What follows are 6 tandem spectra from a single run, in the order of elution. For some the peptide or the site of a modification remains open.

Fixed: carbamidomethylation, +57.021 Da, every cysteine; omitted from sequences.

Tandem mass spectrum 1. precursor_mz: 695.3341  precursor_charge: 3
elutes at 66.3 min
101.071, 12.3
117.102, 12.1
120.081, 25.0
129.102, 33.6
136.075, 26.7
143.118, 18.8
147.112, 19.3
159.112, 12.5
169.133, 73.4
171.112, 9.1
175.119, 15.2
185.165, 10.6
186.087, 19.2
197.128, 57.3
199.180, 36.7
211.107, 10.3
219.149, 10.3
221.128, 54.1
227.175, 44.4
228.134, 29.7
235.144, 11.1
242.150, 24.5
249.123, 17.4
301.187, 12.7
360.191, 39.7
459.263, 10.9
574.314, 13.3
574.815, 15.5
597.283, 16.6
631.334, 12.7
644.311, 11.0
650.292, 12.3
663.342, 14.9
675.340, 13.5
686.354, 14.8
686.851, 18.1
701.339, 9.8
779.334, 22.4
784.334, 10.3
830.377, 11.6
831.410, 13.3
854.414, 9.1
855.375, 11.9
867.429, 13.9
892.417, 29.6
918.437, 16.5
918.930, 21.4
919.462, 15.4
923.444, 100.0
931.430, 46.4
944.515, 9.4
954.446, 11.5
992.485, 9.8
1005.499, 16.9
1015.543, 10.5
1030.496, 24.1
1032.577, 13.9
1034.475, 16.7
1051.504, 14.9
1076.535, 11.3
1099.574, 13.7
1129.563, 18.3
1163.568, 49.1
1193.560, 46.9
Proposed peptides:
#1 GITYTNFGPGMSM(+15.99)GHTVAVK 65%
#2 GITYTNFGPGM(+15.99)SMGHTVAVK 20%
Observed mass: 2082.980 Da
Ions assigned for the first candidate:
101.071, 12.3 "unassigned"
117.102, 12.1 "unassigned"
120.081, 25.0 "immonium F"
129.102, 33.6 "y1-H2O+"
136.075, 26.7 "immonium Y"
143.118, 18.8 "a2+"
147.112, 19.3 "y1+"
159.112, 12.5 "y3++"
169.133, 73.4 "unassigned"
171.112, 9.1 "b2+"
175.119, 15.2 "unassigned"
185.165, 10.6 "unassigned"
186.087, 19.2 "unassigned"
197.128, 57.3 "unassigned"
199.180, 36.7 "unassigned"
211.107, 10.3 "unassigned"
219.149, 10.3 "unassigned"
221.128, 54.1 "unassigned"
227.175, 44.4 "unassigned"
228.134, 29.7 "unassigned"
235.144, 11.1 "unassigned"
242.150, 24.5 "unassigned"
249.123, 17.4 "unassigned"
301.187, 12.7 "unassigned"
360.191, 39.7 "unassigned"
459.263, 10.9 "unassigned"
574.314, 13.3 "unassigned"
574.815, 15.5 "unassigned"
597.283, 16.6 "unassigned"
631.334, 12.7 "unassigned"
644.311, 11.0 "y13++"
650.292, 12.3 "unassigned"
663.342, 14.9 "unassigned"
675.340, 13.5 "unassigned"
686.354, 14.8 "unassigned"
686.851, 18.1 "unassigned"
701.339, 9.8 "unassigned"
779.334, 22.4 "unassigned"
784.334, 10.3 "b15++"
830.377, 11.6 "unassigned"
831.410, 13.3 "unassigned"
854.414, 9.1 "unassigned"
855.375, 11.9 "unassigned"
867.429, 13.9 "unassigned"
892.417, 29.6 "unassigned"
918.437, 16.5 "unassigned"
918.930, 21.4 "unassigned"
919.462, 15.4 "unassigned"
923.444, 100.0 "unassigned"
931.430, 46.4 "unassigned"
944.515, 9.4 "unassigned"
954.446, 11.5 "unassigned"
992.485, 9.8 "unassigned"
1005.499, 16.9 "unassigned"
1015.543, 10.5 "unassigned"
1030.496, 24.1 "unassigned"
1032.577, 13.9 "unassigned"
1034.475, 16.7 "unassigned"
1051.504, 14.9 "unassigned"
1076.535, 11.3 "unassigned"
1099.574, 13.7 "unassigned"
1129.563, 18.3 "unassigned"
1163.568, 49.1 "unassigned"
1193.560, 46.9 "unassigned"

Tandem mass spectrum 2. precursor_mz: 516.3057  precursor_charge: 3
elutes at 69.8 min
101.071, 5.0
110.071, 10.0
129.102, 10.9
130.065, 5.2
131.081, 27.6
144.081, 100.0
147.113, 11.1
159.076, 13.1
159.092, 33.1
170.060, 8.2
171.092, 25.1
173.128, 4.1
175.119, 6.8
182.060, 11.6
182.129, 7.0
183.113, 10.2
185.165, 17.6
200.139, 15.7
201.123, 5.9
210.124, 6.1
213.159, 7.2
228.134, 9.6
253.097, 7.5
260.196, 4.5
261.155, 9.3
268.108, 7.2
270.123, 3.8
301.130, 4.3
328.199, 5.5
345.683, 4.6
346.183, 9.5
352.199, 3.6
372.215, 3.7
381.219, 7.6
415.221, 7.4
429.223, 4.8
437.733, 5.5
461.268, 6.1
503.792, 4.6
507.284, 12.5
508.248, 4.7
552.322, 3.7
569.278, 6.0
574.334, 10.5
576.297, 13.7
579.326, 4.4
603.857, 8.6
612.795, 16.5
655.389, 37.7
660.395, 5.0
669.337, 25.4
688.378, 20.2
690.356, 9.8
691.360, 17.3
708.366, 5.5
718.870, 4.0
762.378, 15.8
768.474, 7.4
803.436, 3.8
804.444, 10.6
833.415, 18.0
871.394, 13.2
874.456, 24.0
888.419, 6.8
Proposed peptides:
#1 QVISITHLPQIAAR 90%
Chemical formula: C69H119N21O19
Monoisotopic mass: 1545.8991 Da
Mass error: -2.5 ppm
Observed mass: 1545.895 Da
Order not shown by the fragments: Q1-V2, S4-I5, T6-H7, P9-A13
Ions assigned:
101.071, 5.0 "a1+"
110.071, 10.0 "immonium H"
129.102, 10.9 "unassigned"
130.065, 5.2 "unassigned"
131.081, 27.6 "unassigned"
144.081, 100.0 "unassigned"
147.113, 11.1 "unassigned"
159.076, 13.1 "unassigned"
159.092, 33.1 "unassigned"
170.060, 8.2 "unassigned"
171.092, 25.1 "unassigned"
173.128, 4.1 "unassigned"
175.119, 6.8 "y1+"
182.060, 11.6 "unassigned"
182.129, 7.0 "unassigned"
183.113, 10.2 "unassigned"
185.165, 17.6 "unassigned"
200.139, 15.7 "a2+"
201.123, 5.9 "unassigned"
210.124, 6.1 "b2-H2O+"
213.159, 7.2 "unassigned"
228.134, 9.6 "b2+"
253.097, 7.5 "unassigned"
260.196, 4.5 "unassigned"
261.155, 9.3 "unassigned"
268.108, 7.2 "unassigned"
270.123, 3.8 "unassigned"
301.130, 4.3 "unassigned"
328.199, 5.5 "y6++"
345.683, 4.6 "unassigned"
346.183, 9.5 "unassigned"
352.199, 3.6 "unassigned"
372.215, 3.7 "unassigned"
381.219, 7.6 "b7-H2O++"
415.221, 7.4 "unassigned"
429.223, 4.8 "unassigned"
437.733, 5.5 "unassigned"
461.268, 6.1 "unassigned"
503.792, 4.6 "y9++"
507.284, 12.5 "unassigned"
508.248, 4.7 "unassigned"
552.322, 3.7 "unassigned"
569.278, 6.0 "unassigned"
574.334, 10.5 "unassigned"
576.297, 13.7 "unassigned"
579.326, 4.4 "unassigned"
603.857, 8.6 "y11++"
612.795, 16.5 "unassigned"
655.389, 37.7 "y6+"
660.395, 5.0 "y12++"
669.337, 25.4 "unassigned"
688.378, 20.2 "unassigned"
690.356, 9.8 "unassigned"
691.360, 17.3 "unassigned"
708.366, 5.5 "unassigned"
718.870, 4.0 "unassigned"
762.378, 15.8 "unassigned"
768.474, 7.4 "y7+"
803.436, 3.8 "unassigned"
804.444, 10.6 "unassigned"
833.415, 18.0 "unassigned"
871.394, 13.2 "unassigned"
874.456, 24.0 "unassigned"
888.419, 6.8 "unassigned"

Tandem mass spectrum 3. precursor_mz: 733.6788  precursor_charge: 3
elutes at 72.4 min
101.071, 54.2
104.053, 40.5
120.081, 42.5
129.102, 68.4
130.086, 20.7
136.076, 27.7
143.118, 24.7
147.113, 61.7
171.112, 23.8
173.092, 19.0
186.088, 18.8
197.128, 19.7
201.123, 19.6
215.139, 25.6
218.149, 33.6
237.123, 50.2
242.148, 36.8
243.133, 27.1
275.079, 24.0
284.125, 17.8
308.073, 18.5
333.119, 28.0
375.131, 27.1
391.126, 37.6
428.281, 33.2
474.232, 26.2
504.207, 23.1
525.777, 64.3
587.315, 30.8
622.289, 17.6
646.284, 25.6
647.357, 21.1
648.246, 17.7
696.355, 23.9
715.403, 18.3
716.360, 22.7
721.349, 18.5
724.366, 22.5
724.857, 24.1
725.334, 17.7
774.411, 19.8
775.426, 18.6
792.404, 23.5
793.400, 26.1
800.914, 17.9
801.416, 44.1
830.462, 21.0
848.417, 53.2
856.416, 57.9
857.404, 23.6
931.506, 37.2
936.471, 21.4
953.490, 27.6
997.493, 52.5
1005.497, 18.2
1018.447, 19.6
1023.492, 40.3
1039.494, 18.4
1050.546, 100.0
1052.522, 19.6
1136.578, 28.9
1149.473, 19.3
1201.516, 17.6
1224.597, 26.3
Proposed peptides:
#1 M(+15.99)DQIPSKDSMPGSLYSDLAK 90%
Chemical formula: C93H151N23O34S2
Monoisotopic mass: 2198.0235 Da
Mass error: -4.1 ppm
Observed mass: 2198.015 Da
Order not shown by the fragments: M1-Q3, P5-S9, G12-L14, Y15-L18
Ions assigned:
101.071, 54.2 "immonium Q"
104.053, 40.5 "immonium M"
120.081, 42.5 "unassigned"
129.102, 68.4 "y1-H2O+"
130.086, 20.7 "y1-NH3+"
136.076, 27.7 "immonium Y"
143.118, 24.7 "unassigned"
147.113, 61.7 "y1+"
171.112, 23.8 "unassigned"
173.092, 19.0 "unassigned"
186.088, 18.8 "unassigned"
197.128, 19.7 "unassigned"
201.123, 19.6 "y2-NH3+"
215.139, 25.6 "unassigned"
218.149, 33.6 "y2+"
237.123, 50.2 "unassigned"
242.148, 36.8 "unassigned"
243.133, 27.1 "unassigned"
275.079, 24.0 "unassigned"
284.125, 17.8 "unassigned"
308.073, 18.5 "unassigned"
333.119, 28.0 "unassigned"
375.131, 27.1 "unassigned"
391.126, 37.6 "b3+"
428.281, 33.2 "unassigned"
474.232, 26.2 "unassigned"
504.207, 23.1 "b4+"
525.777, 64.3 "y10++"
587.315, 30.8 "unassigned"
622.289, 17.6 "unassigned"
646.284, 25.6 "internal PSKDSM"
647.357, 21.1 "unassigned"
648.246, 17.7 "unassigned"
696.355, 23.9 "y6+"
715.403, 18.3 "unassigned"
716.360, 22.7 "unassigned"
721.349, 18.5 "unassigned"
724.366, 22.5 "unassigned"
724.857, 24.1 "unassigned"
725.334, 17.7 "unassigned"
774.411, 19.8 "unassigned"
775.426, 18.6 "unassigned"
792.404, 23.5 "y7-NH3+"
793.400, 26.1 "unassigned"
800.914, 17.9 "unassigned"
801.416, 44.1 "unassigned"
830.462, 21.0 "unassigned"
848.417, 53.2 "y16++"
856.416, 57.9 "unassigned"
857.404, 23.6 "unassigned"
931.506, 37.2 "unassigned"
936.471, 21.4 "y9-NH3+"
953.490, 27.6 "y9+"
997.493, 52.5 "unassigned"
1005.497, 18.2 "unassigned"
1018.447, 19.6 "b9+"
1023.492, 40.3 "unassigned"
1039.494, 18.4 "unassigned"
1050.546, 100.0 "y10+"
1052.522, 19.6 "unassigned"
1136.578, 28.9 "unassigned"
1149.473, 19.3 "b10+"
1201.516, 17.6 "unassigned"
1224.597, 26.3 "unassigned"

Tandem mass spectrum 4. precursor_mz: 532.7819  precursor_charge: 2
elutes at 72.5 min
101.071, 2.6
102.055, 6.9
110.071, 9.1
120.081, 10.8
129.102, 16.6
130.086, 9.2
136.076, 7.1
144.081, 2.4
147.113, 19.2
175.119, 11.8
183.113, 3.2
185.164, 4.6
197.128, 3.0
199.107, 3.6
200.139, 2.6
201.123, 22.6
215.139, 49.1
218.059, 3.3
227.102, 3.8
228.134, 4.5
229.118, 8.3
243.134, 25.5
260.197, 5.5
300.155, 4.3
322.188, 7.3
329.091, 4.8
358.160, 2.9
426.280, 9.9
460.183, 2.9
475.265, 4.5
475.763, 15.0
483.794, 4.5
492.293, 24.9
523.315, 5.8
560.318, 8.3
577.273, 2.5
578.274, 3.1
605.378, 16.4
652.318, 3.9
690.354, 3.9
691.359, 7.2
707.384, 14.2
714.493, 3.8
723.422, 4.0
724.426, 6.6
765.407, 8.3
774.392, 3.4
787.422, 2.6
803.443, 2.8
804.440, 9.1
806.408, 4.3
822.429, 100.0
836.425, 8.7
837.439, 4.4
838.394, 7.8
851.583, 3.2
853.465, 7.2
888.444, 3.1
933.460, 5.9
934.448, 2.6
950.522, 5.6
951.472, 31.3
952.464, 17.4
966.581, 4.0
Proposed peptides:
#1 LEGCLGIFR 99%
Chemical formula: C47H77N13O13S
Monoisotopic mass: 1063.5485 Da
Mass error: +0.7 ppm
Observed mass: 1063.549 Da
Order not shown by the fragments: G6-I7
Ions assigned:
101.071, 2.6 "unassigned"
102.055, 6.9 "immonium E"
110.071, 9.1 "unassigned"
120.081, 10.8 "immonium F"
129.102, 16.6 "unassigned"
130.086, 9.2 "unassigned"
136.076, 7.1 "unassigned"
144.081, 2.4 "unassigned"
147.113, 19.2 "unassigned"
175.119, 11.8 "y1+"
183.113, 3.2 "unassigned"
185.164, 4.6 "unassigned"
197.128, 3.0 "unassigned"
199.107, 3.6 "unassigned"
200.139, 2.6 "unassigned"
201.123, 22.6 "unassigned"
215.139, 49.1 "a2+"
218.059, 3.3 "internal GC"
227.102, 3.8 "unassigned"
228.134, 4.5 "unassigned"
229.118, 8.3 "unassigned"
243.134, 25.5 "b2+"
260.197, 5.5 "unassigned"
300.155, 4.3 "b3+"
322.188, 7.3 "y2+"
329.091, 4.8 "unassigned"
358.160, 2.9 "unassigned"
426.280, 9.9 "unassigned"
460.183, 2.9 "b4+"
475.265, 4.5 "y4-NH3+"
475.763, 15.0 "unassigned"
483.794, 4.5 "unassigned"
492.293, 24.9 "y4+"
523.315, 5.8 "unassigned"
560.318, 8.3 "unassigned"
577.273, 2.5 "unassigned"
578.274, 3.1 "unassigned"
605.378, 16.4 "y5+"
652.318, 3.9 "unassigned"
690.354, 3.9 "unassigned"
691.359, 7.2 "unassigned"
707.384, 14.2 "unassigned"
714.493, 3.8 "unassigned"
723.422, 4.0 "unassigned"
724.426, 6.6 "unassigned"
765.407, 8.3 "y6+"
774.392, 3.4 "unassigned"
787.422, 2.6 "unassigned"
803.443, 2.8 "unassigned"
804.440, 9.1 "unassigned"
806.408, 4.3 "unassigned"
822.429, 100.0 "y7+"
836.425, 8.7 "unassigned"
837.439, 4.4 "unassigned"
838.394, 7.8 "unassigned"
851.583, 3.2 "unassigned"
853.465, 7.2 "unassigned"
888.444, 3.1 "unassigned"
933.460, 5.9 "y8-H2O+"
934.448, 2.6 "y8-NH3+"
950.522, 5.6 "unassigned"
951.472, 31.3 "y8+"
952.464, 17.4 "unassigned"
966.581, 4.0 "unassigned"
Likely interfering peptide: DLEFGTGGLR, charge 2, m/z 532.77; its peaks: 229.118 [b2+], 358.160 [b3+], 560.318 [y6+], 707.384 [y7+], 836.425 [y8+]

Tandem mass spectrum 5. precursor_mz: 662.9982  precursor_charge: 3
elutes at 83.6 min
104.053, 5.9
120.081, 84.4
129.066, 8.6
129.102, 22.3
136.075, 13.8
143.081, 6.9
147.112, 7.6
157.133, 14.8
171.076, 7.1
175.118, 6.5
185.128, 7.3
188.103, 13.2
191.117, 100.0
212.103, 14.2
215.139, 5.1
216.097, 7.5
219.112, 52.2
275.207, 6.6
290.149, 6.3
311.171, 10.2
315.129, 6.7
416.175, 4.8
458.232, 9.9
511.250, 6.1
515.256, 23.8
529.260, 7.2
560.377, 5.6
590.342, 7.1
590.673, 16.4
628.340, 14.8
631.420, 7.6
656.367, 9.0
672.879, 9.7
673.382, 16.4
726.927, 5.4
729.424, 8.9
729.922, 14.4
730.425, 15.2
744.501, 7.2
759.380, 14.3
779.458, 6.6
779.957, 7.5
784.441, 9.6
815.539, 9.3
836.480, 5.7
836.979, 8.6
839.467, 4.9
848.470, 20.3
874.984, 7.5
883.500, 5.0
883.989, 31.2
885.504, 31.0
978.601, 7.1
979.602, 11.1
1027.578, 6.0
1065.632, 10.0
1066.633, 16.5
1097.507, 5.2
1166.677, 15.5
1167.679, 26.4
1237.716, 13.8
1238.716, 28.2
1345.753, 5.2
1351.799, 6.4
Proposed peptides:
#1 AISGDLDPTTGSIMLGPGER 90%
Chemical formula: C83H139N23O31S
Monoisotopic mass: 1985.9728 Da
Mass error: -0.0 ppm
Observed mass: 1985.973 Da
Order not shown by the fragments: A1-I2, S3-I13, P17-E19
Ions assigned:
104.053, 5.9 "immonium M"
120.081, 84.4 "unassigned"
129.066, 8.6 "unassigned"
129.102, 22.3 "unassigned"
136.075, 13.8 "unassigned"
143.081, 6.9 "unassigned"
147.112, 7.6 "unassigned"
157.133, 14.8 "a2+"
171.076, 7.1 "unassigned"
175.118, 6.5 "y1+"
185.128, 7.3 "b2+"
188.103, 13.2 "unassigned"
191.117, 100.0 "unassigned"
212.103, 14.2 "unassigned"
215.139, 5.1 "unassigned"
216.097, 7.5 "unassigned"
219.112, 52.2 "unassigned"
275.207, 6.6 "unassigned"
290.149, 6.3 "unassigned"
311.171, 10.2 "b4-H2O+"
315.129, 6.7 "unassigned"
416.175, 4.8 "unassigned"
458.232, 9.9 "y4+"
511.250, 6.1 "unassigned"
515.256, 23.8 "y5+"
529.260, 7.2 "unassigned"
560.377, 5.6 "unassigned"
590.342, 7.1 "unassigned"
590.673, 16.4 "unassigned"
628.340, 14.8 "y6+"
631.420, 7.6 "unassigned"
656.367, 9.0 "unassigned"
672.879, 9.7 "unassigned"
673.382, 16.4 "unassigned"
726.927, 5.4 "unassigned"
729.424, 8.9 "unassigned"
729.922, 14.4 "unassigned"
730.425, 15.2 "unassigned"
744.501, 7.2 "unassigned"
759.380, 14.3 "y7+"
779.458, 6.6 "unassigned"
779.957, 7.5 "unassigned"
784.441, 9.6 "unassigned"
815.539, 9.3 "unassigned"
836.480, 5.7 "unassigned"
836.979, 8.6 "unassigned"
839.467, 4.9 "unassigned"
848.470, 20.3 "unassigned"
874.984, 7.5 "unassigned"
883.500, 5.0 "unassigned"
883.989, 31.2 "unassigned"
885.504, 31.0 "unassigned"
978.601, 7.1 "unassigned"
979.602, 11.1 "unassigned"
1027.578, 6.0 "unassigned"
1065.632, 10.0 "unassigned"
1066.633, 16.5 "unassigned"
1097.507, 5.2 "b12-H2O+"
1166.677, 15.5 "unassigned"
1167.679, 26.4 "unassigned"
1237.716, 13.8 "unassigned"
1238.716, 28.2 "unassigned"
1345.753, 5.2 "unassigned"
1351.799, 6.4 "unassigned"

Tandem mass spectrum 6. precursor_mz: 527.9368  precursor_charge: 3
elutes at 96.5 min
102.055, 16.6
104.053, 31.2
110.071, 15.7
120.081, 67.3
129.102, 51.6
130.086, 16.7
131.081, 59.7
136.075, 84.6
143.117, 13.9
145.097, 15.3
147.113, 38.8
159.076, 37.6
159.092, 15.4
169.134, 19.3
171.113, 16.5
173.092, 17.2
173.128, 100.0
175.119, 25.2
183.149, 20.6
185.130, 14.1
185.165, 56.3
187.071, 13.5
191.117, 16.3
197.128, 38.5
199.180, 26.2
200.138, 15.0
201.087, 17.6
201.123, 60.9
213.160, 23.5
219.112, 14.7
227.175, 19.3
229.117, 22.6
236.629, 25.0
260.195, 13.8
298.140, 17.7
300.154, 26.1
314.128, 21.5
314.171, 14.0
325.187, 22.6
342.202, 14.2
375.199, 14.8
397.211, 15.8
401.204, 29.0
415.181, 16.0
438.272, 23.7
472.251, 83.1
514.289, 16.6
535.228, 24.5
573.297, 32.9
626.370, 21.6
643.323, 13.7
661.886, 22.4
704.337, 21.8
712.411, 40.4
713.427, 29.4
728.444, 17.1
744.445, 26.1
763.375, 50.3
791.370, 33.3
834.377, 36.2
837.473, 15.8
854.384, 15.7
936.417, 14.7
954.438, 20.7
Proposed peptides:
#1 SIEAIIYSMTPAER picked at isotope +1 90%
Chemical formula: C69H113N17O23S
Monoisotopic mass: 1579.7916 Da
Observed mass: 1580.789 Da (M+1 peak)
Order not shown by the fragments: S1-I2, E3-A4, A12-E13
Ions assigned:
102.055, 16.6 "immonium E"
104.053, 31.2 "immonium M"
110.071, 15.7 "unassigned"
120.081, 67.3 "unassigned"
129.102, 51.6 "unassigned"
130.086, 16.7 "unassigned"
131.081, 59.7 "unassigned"
136.075, 84.6 "immonium Y"
143.117, 13.9 "unassigned"
145.097, 15.3 "unassigned"
147.113, 38.8 "unassigned"
159.076, 37.6 "unassigned"
159.092, 15.4 "unassigned"
169.134, 19.3 "unassigned"
171.113, 16.5 "unassigned"
173.092, 17.2 "unassigned"
173.128, 100.0 "a2+"
175.119, 25.2 "y1+"
183.149, 20.6 "unassigned"
185.130, 14.1 "unassigned"
185.165, 56.3 "unassigned"
187.071, 13.5 "unassigned"
191.117, 16.3 "unassigned"
197.128, 38.5 "unassigned"
199.180, 26.2 "unassigned"
200.138, 15.0 "unassigned"
201.087, 17.6 "unassigned"
201.123, 60.9 "b2+"
213.160, 23.5 "unassigned"
219.112, 14.7 "unassigned"
227.175, 19.3 "unassigned"
229.117, 22.6 "unassigned"
236.629, 25.0 "y4++"
260.195, 13.8 "unassigned"
298.140, 17.7 "internal PAE"
300.154, 26.1 "unassigned"
314.128, 21.5 "unassigned"
314.171, 14.0 "internal IEA"
325.187, 22.6 "unassigned"
342.202, 14.2 "unassigned"
375.199, 14.8 "y3+"
397.211, 15.8 "unassigned"
401.204, 29.0 "b4+"
415.181, 16.0 "unassigned"
438.272, 23.7 "unassigned"
472.251, 83.1 "y4+"
514.289, 16.6 "b5+"
535.228, 24.5 "unassigned"
573.297, 32.9 "y5+"
626.370, 21.6 "unassigned"
643.323, 13.7 "unassigned"
661.886, 22.4 "unassigned"
704.337, 21.8 "y6+"
712.411, 40.4 "unassigned"
713.427, 29.4 "unassigned"
728.444, 17.1 "unassigned"
744.445, 26.1 "unassigned"
763.375, 50.3 "unassigned"
791.370, 33.3 "y7+"
834.377, 36.2 "unassigned"
837.473, 15.8 "unassigned"
854.384, 15.7 "unassigned"
936.417, 14.7 "y8-H2O+"
954.438, 20.7 "y8+"

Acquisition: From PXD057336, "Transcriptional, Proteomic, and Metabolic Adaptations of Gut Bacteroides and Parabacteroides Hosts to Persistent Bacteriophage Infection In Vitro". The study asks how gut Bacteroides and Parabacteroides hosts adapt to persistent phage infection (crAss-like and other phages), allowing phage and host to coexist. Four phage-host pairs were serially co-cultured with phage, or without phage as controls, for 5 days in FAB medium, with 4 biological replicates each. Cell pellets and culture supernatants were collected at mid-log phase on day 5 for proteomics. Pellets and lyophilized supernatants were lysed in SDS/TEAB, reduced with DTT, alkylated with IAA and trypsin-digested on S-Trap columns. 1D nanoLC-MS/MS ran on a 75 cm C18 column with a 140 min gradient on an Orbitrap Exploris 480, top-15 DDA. Enzymatic digestion was performed using trypsin. Spectra were acquired by HCD fragmentation; the instrument was Orbitrap Exploris 480.